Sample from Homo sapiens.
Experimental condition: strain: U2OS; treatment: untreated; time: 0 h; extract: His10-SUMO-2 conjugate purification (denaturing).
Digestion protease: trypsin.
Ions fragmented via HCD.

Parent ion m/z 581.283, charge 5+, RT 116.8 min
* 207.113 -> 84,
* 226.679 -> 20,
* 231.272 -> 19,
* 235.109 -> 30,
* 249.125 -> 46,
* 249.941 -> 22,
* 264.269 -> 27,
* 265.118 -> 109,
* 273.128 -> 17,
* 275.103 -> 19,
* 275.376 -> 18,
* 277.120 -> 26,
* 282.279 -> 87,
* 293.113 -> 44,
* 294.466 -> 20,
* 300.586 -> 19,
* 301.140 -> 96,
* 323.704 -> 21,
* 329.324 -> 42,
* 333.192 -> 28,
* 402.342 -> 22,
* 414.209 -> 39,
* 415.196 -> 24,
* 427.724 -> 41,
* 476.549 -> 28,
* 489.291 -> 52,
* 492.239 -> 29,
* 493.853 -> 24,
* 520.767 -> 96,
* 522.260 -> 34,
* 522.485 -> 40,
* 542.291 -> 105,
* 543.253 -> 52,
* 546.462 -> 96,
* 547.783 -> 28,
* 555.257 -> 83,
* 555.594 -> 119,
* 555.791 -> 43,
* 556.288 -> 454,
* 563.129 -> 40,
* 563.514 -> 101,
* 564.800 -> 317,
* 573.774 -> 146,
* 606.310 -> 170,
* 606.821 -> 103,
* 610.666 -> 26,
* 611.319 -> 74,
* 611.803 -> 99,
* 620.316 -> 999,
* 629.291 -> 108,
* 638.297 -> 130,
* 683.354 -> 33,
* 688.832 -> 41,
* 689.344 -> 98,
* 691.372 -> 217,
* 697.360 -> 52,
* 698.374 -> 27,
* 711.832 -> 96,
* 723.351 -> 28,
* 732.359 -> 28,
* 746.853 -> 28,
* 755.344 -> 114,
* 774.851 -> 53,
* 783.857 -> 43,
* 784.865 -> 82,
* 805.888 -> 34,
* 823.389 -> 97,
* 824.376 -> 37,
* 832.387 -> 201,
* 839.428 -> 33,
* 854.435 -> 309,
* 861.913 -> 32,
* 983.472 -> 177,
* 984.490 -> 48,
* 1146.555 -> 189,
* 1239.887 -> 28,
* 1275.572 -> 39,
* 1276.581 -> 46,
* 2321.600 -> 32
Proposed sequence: EREQPPRFAQPGSFEYEYAMRWK 0.99
Modifications: none; Formula: C132H188N36O37S; Monoisotopic mass: 2901.3657 Da; Bonds covered: 15 of 22; Protein: Non-POU domain-containing octamer-binding protein (NONO, Q15233); Taxon: Homo sapiens; Residues the ladder does not order: E1-E3, P5-F8, A19-M20, W22-K23
Fragment annotation:
m/z 207.11: internal SF-CO
m/z 235.11: internal SF
m/z 249.13: internal FE-CO
m/z 265.12: internal EY-CO
m/z 275.10: internal EY-H2O
m/z 277.12: internal FE
m/z 293.11: internal EY
m/z 333.19: y2
m/z 414.21: internal REQ
m/z 415.20: b3
m/z 427.72: y6 2+
m/z 489.29: y3
m/z 492.24: y7 2+
m/z 520.77: b8 2+
m/z 543.25: b4
m/z 547.78: b9-NH3 2+
m/z 555.26: y13 3+
m/z 555.59: y13 3+ iso1
m/z 556.29: b9 2+
m/z 573.77: y8 2+
m/z 611.32: b10-H2O 2+
m/z 611.80: b10-NH3 2+
m/z 620.32: b10 2+
m/z 629.29: y9-H2O 2+
m/z 638.30: y9 2+
m/z 688.83: b12-NH3 2+
m/z 691.37: y5
m/z 697.36: b12 2+
m/z 711.83: y10 2+
m/z 732.36: b13-NH3 2+
m/z 755.34: y11 2+
m/z 774.85: y12-H2O 2+
m/z 783.86: y12 2+
m/z 805.89: b14-NH3 2+
m/z 823.39: y13-H2O 2+
m/z 832.39: y13 2+
m/z 854.44: y6
m/z 983.47: y7
m/z 1146.56: y8
m/z 1275.57: y9
m/z 1276.58: b21-H2O 2+